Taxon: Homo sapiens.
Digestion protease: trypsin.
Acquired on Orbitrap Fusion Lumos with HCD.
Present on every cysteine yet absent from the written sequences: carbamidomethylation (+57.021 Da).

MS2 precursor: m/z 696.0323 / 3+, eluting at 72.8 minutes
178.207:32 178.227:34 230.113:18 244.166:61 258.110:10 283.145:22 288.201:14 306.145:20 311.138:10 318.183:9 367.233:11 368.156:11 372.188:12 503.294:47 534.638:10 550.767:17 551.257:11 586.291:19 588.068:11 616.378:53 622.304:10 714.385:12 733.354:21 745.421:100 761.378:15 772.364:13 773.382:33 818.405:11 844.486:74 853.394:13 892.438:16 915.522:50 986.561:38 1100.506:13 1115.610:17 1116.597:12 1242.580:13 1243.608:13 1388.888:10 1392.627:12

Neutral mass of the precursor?
A neutral mass of 2085.075 Da follows from (m/z − 1.00728) × 3.

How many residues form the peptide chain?
A total of 17 residues.

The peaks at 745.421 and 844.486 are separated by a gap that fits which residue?
The separation is 99.065, consistent with valine (V) at residue mass 99.068.

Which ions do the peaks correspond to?
288.201 = y2 +LR, 503.294 = y4 +SQ, 616.378 = y5 +L, 745.421 = y6 +E, 844.486 = y7 +V, 915.522 = y8 +A, 986.561 = y9 +A, 1115.610 = y10 +E, 230.113 = b2 +TQ, 714.385 = b5 +K(+114.04)EI, 1100.506 = b8 +EQE, 550.767 = b8^2+, 586.291 = b9^2+ +A, 1242.580 = b10 +A, 258.110 = internal EQ, 372.188 = internal K(+114.04)E

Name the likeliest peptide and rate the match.
1. TQK(+114.04)EIEQEAAVELSQLR, probability 0.99

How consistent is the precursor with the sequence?
The deviation from the calculated m/z of 696.0307 is +2.3 ppm.

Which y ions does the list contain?
y2, y4, y5, y6, y7, y8, y9 and y10.

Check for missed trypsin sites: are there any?
None present.

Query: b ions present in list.
b2, b5, b8, b9 and b10.